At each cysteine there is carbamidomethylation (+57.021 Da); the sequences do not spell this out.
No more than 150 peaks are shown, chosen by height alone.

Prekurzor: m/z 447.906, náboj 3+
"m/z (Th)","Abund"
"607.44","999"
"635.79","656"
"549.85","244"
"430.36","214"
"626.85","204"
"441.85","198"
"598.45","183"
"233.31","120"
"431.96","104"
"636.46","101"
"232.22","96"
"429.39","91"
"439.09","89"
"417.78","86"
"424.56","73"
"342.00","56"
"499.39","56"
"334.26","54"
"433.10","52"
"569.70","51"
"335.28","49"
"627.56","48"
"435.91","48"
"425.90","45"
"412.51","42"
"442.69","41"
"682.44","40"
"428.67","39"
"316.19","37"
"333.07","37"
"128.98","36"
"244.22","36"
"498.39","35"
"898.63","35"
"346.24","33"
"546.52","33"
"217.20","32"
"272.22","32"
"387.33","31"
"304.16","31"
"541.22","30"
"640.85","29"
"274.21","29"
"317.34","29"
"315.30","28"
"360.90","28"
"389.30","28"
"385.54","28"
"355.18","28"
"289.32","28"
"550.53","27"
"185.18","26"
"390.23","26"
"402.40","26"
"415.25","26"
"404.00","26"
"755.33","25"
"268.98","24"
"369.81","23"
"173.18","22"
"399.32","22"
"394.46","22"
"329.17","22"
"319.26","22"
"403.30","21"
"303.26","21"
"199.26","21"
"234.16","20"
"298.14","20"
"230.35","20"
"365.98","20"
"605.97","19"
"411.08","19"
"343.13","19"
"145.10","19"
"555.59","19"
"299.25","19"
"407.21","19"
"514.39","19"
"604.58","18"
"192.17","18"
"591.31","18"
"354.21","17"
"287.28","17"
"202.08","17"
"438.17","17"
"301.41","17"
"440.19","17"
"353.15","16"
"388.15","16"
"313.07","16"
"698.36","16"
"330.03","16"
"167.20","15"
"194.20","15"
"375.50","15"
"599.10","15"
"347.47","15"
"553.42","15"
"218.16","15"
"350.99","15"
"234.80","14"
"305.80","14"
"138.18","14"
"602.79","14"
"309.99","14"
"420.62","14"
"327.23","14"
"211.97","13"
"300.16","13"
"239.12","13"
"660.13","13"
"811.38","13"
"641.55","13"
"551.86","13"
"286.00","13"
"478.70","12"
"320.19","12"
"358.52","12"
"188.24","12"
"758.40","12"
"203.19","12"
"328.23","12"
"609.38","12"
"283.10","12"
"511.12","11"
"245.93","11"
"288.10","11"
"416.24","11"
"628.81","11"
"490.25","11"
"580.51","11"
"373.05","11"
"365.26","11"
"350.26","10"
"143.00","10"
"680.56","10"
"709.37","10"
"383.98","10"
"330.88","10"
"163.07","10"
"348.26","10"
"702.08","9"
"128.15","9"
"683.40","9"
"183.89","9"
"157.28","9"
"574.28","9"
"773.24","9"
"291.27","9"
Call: AGDTVSEIALTHK
Probability correct: 99%
Also possible: none
Elemental formula: C57H96N16O21; Calculated mass: 1340.6936 Da; Intensity explained: 40%; Cleavages seen: 7 of 12; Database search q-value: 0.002; From protein: Extracellular transglycosylase, with LysM peptidoglycan binding domain (lp_2845, F9URU8); Residues: 33-45; Species: Lactiplantibacillus plantarum; Neutral mass: 1340.696 Da; Stretches of unproven order: S6-E7, I8-A9, L10-K13
What each peak is: b(3) (244.22), y(4) (498.39), y(9)²⁺ (499.39), y(10)²⁺ (549.85), b(12)²⁺ or y(11)-H2O²⁺ (598.45), y(11)²⁺ (607.44), y(12)-H2O²⁺ (626.85), y(12)²⁺ (635.79), y(6) (682.44), y(6)+i (683.40), y(8) (898.63)

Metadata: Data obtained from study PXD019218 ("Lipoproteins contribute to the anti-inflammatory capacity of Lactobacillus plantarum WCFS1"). Species sampled: Lactiplantibacillus plantarum WCFS1. The protease here was trypsin. Fragment spectra were generated by CID and measured on LTQ Orbitrap. Fragment masses are of low resolution, good to about 0.5 m/z.